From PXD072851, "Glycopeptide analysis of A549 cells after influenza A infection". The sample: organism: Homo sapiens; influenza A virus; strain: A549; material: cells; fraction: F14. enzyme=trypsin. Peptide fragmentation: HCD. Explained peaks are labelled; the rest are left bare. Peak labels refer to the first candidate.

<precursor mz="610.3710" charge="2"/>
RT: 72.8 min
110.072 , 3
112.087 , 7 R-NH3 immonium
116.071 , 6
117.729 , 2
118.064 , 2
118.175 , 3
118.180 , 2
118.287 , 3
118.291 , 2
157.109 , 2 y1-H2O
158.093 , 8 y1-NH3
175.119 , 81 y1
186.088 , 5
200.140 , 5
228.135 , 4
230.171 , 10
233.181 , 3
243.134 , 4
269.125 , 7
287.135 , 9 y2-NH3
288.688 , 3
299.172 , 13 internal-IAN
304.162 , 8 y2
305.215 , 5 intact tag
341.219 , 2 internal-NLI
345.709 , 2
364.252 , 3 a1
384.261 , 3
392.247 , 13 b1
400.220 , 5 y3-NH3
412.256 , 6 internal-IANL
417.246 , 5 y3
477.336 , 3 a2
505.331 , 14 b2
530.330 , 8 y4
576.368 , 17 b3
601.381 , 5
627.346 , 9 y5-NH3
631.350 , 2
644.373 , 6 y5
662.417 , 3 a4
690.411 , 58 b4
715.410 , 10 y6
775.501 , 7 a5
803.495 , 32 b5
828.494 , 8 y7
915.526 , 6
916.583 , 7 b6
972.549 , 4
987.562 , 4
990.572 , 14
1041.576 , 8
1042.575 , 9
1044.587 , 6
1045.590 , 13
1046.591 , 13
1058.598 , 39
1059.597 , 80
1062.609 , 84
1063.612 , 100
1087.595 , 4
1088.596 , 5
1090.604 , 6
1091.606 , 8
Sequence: [TMTpro]-SIANLIER - 99%
Mods: a TMTpro tag on the N-terminus | Precursor mass error: +1.5 ppm | Explained intensity: 42% | Bonds covered: 7 of 7 | Source protein: DNA-directed RNA polymerase III subunit RPC3 (POLR3C, Q9BUI4) | Protein positions: 442-449 | Protein's organism: Homo sapiens | Residues the ladder does not order: none